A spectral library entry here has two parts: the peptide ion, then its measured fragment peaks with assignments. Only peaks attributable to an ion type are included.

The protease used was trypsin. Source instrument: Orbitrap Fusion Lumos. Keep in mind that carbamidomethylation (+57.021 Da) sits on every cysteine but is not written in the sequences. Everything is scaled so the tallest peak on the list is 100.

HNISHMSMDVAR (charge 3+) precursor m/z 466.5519
```text
946.419	4.9 [y8]
809.362	47.7 [y7]
807.350	11.4 [b7]
678.322	96.7 [y6]
660.312	4.9 [y6-H2O]
591.290	23.1 [y5]
589.282	53.9 [b5]
571.269	14.9 [b5-H2O]
561.287	45.4 [a5]
517.227	3.7 [y9++]
460.249	16.2 [y4]
452.223	27.6 [b4]
434.213	21.4 [b4-H2O]
395.174	6.5 [b7-H2O++]
365.189	8.3 [b3]
360.662	5.0 [b6++]
347.180	5.9 [b3-H2O]
345.224	34.6 [y3]
334.103	7.1 [internal SMD]
286.138	7.7 [b5-H2O++]
252.108	16.2 [b2]
246.155	4.7 [y2]
235.081	4.4 [b2-NH3]
228.134	5.0 [internal NI]
225.097	5.8 [internal SH]
200.137	9.8 [internal NI-CO]
175.119	39.3 [y1]
158.091	6.1 [y1-NH3]
110.071	100.0 [imm. H]
104.053	18.1 [imm. M]
```
Certainty: 99%